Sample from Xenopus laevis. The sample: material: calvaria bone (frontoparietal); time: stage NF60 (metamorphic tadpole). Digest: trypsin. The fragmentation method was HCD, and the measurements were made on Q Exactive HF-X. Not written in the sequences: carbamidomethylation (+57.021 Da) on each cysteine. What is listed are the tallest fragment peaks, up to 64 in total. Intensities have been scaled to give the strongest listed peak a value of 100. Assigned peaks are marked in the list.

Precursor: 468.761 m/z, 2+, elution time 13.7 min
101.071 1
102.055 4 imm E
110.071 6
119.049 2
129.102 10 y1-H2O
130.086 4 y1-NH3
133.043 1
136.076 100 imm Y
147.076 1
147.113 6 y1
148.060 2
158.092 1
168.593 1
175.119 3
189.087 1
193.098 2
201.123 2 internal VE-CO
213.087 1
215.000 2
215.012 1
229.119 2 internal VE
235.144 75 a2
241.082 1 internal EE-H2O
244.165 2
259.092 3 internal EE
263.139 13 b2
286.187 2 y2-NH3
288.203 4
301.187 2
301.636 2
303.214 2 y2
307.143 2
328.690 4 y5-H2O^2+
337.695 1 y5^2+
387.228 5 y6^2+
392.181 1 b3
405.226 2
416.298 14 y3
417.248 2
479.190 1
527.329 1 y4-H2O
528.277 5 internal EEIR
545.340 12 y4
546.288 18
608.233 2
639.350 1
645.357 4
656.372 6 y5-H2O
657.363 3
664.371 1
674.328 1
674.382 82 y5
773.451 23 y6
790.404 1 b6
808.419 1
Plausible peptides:
* YVEEIRK | 0.99
Modifications: none; Formula: C42H69N11O13; Calculated mass: 935.5076 Da; Explained intensity: 84%; Cleavages seen: 6 of 6; Precursor neutral mass: 935.507 Da; Residues the ladder does not order: none